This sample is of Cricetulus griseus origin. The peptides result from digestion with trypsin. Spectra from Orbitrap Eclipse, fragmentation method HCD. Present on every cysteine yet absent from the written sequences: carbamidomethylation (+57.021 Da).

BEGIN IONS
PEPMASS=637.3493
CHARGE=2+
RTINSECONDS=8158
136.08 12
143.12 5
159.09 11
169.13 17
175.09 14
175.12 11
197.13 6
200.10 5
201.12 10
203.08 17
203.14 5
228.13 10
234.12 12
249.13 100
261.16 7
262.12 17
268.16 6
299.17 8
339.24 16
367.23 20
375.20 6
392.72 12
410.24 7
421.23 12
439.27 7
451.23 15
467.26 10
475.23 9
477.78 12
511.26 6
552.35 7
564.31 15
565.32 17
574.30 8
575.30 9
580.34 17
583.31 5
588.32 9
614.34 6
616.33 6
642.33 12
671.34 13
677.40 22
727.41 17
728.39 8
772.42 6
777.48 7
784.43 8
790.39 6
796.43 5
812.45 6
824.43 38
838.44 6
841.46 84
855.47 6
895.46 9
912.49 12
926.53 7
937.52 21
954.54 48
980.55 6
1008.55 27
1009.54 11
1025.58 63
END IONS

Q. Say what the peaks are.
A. 143.12 a2, 169.13 PV-CO internal, 175.09 AM-CO internal, 197.13 PV internal, 203.08 AM internal, 228.13 NL internal, 234.12 FN-CO internal, 249.13 y2, 262.12 FN internal, 268.16 b3, 299.17 NLA internal, 339.24 a4, 367.23 b4, 375.20 FNL internal, 410.24 PVGGV internal, 552.35 a7, 580.34 b7, 727.41 b8, 824.43 b9-NH3, 841.46 b9, 937.52 b10-NH3, 954.54 b10, 1008.55 b11-NH3, 1025.58 b11

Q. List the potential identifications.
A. LGPVGGVFNLAMV 0.99

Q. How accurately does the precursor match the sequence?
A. The m/z calculates to 637.3523, so the error is -4.7 ppm.

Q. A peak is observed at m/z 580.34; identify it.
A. Assignment for m/z 580.34: b7, i.e. the first 7 residues (LGPVGGV), charge 1+.